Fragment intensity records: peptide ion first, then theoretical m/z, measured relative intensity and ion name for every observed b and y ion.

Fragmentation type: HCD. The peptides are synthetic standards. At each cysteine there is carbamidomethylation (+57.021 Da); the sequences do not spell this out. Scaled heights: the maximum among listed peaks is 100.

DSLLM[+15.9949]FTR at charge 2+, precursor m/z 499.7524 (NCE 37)
(175.119, 44) = y1
(203.066, 47) = b2
(276.167, 22) = y2
(316.150, 20) = b3
(342.181, 11) = y5^2+
(423.235, 82) = y3
(429.234, 2) = b4
(570.270, 100) = y4
(683.354, 80) = y5
(796.439, 16) = y6

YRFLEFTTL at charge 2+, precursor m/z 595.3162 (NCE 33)
(132.102, 27) = y1
(233.150, 64) = y2
(320.172, 8) = b2
(334.197, 3) = y3
(355.187, 4) = b5^2+
(428.721, 1) = b6^2+
(467.240, 4) = b3
(479.245, 3) = b7^2+
(580.324, 16) = b4
(709.367, 100) = b5
(856.435, 60) = b6
(957.483, 39) = b7
(1058.531, 17) = b8

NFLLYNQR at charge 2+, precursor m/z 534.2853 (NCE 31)
(175.119, 11) = y1
(262.119, 35) = b2
(303.178, 3) = y2
(375.203, 40) = b3
(417.220, 16) = y3
(488.287, 1) = b4
(580.284, 66) = y4
(693.368, 100) = y5
(806.452, 91) = y6
(953.520, 2) = y7

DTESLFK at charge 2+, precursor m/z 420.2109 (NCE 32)
(147.113, 54) = y1
(217.082, 35) = b2
(294.181, 100) = y2
(346.124, 2) = b3
(362.697, 2) = y6^2+
(407.265, 19) = y3
(433.157, 1) = b4
(494.297, 67) = y4
(623.340, 71) = y5
(724.388, 6) = y6

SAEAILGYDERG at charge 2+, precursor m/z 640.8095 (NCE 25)
(159.076, 19) = b2
(232.140, 3) = y2
(288.119, 25) = b3
(359.156, 61) = b4
(361.183, 11) = y3
(472.240, 45) = b5
(476.210, 8) = y4
(561.775, 3) = y10^2+
(585.324, 15) = b6
(639.273, 12) = y5
(642.346, 3) = b7
(696.295, 100) = y6
(809.379, 86) = y7
(922.463, 23) = y8
(993.500, 13) = y9
(1122.543, 5) = y10

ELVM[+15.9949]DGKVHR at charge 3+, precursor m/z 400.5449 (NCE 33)
(156.593, 6) = y2^2+
(175.119, 100) = y1
(206.127, 5) = y3^2+
(243.134, 8) = b2
(270.174, 7) = y4^2+
(298.685, 64) = y5^2+
(312.178, 77) = y2
(356.198, 43) = y6^2+
(411.246, 92) = y3
(429.716, 81) = y7^2+
(479.250, 29) = y8^2+
(535.792, 2) = y9^2+
(539.341, 10) = y4
(596.363, 36) = y5
(711.390, 40) = y6
(858.425, 3) = y7

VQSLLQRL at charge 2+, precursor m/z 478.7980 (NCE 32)
(132.102, 6) = y1
(228.134, 17) = b2
(288.203, 4) = y2
(315.166, 4) = b3
(416.262, 11) = y3
(529.346, 17) = y4
(642.430, 14) = y5
(729.462, 100) = y6
(857.520, 8) = y7